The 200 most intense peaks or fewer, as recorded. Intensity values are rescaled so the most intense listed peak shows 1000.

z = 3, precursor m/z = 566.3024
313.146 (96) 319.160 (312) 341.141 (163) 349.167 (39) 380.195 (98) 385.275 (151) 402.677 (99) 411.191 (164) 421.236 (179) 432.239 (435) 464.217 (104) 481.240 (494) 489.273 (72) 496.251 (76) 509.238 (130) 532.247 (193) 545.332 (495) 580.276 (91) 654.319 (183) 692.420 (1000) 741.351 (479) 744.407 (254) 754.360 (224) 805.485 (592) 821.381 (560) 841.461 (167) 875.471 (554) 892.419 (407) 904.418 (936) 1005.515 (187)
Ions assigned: 319.16 -> y3, 432.24 -> y4, 545.33 -> y5, 805.49 -> y7, 313.15 -> b3, 481.24 -> b5, 821.38 -> b8, 892.42 -> b9, 1005.52 -> b10, 464.22 -> b5-NH3, 380.20 -> internal PAPN, 489.27 -> internal FLLN[Deamidated], 509.24 -> internal PAPNE, 580.28 -> internal PAPNEA
Peptide call: NPTPAPNEALFLLN[Deamidated]GK [leaning]

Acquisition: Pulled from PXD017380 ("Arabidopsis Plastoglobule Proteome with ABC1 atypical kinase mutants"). The sample is from Arabidopsis thaliana. Experimental condition: strain: Col-0; time: 2.5 weeks growth; medium: soil, 16 hour photoperiod. Proteolysis: trypsin. The instrument in this experiment was Q Exactive.